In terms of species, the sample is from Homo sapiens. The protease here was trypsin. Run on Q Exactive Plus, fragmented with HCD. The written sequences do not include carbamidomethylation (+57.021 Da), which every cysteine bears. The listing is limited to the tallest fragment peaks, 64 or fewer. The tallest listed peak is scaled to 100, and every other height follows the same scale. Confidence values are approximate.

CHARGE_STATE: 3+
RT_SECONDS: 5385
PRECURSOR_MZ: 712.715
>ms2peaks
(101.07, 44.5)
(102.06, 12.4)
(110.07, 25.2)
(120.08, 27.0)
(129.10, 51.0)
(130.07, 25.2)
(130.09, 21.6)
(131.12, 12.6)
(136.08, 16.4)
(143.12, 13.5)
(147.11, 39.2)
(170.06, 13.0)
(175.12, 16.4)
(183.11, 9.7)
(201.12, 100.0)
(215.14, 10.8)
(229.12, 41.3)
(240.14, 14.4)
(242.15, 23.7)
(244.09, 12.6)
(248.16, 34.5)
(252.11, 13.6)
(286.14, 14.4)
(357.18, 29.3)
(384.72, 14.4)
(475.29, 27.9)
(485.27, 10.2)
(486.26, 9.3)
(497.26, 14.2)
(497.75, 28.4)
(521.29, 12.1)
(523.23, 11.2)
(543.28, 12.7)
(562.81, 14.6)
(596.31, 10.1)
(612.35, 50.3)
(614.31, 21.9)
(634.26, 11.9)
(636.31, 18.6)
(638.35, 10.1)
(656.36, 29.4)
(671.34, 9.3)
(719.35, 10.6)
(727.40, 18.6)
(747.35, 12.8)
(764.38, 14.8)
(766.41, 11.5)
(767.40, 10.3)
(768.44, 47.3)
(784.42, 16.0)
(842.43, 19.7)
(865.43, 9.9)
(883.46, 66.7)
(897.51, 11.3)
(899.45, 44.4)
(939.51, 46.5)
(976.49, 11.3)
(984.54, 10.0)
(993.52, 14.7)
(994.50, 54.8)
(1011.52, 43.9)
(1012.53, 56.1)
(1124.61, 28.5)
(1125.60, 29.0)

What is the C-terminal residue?
Lysine (K).

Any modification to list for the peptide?
No modifications to list.

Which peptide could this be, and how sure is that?
DLQKELDGIIQDGVHNITK - 0.99

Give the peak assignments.
201.12 a2 | 883.46 y8 | 1012.53 b9 | 994.50 y9-NH3 | 129.10 y1-H2O | 612.35 y5 | 768.44 y7 | 101.07 immonium Q | 899.45 b8 | 1011.52 y9 | 229.12 b2 | 147.11 y1 | 248.16 y2 | 357.18 b3 | 1124.61 y10 | 497.75 y9-NH3 2+ | 475.29 y4 | 110.07 immonium H | 242.15 internal LQ | 614.31 b5 | 130.09 y1-NH3 | 842.43 b7 | 727.40 b6 | 993.52 y9-H2O | 562.81 y10 2+ | 286.14 internal LDG | 384.72 y7 2+ | 497.26 y9-H2O 2+ | 252.11 internal HN | 244.09 internal QD | 102.06 immonium E | 215.14 internal IT | 485.27 b4 | 596.31 b5-H2O | 984.54 a9 | 486.26 internal KELD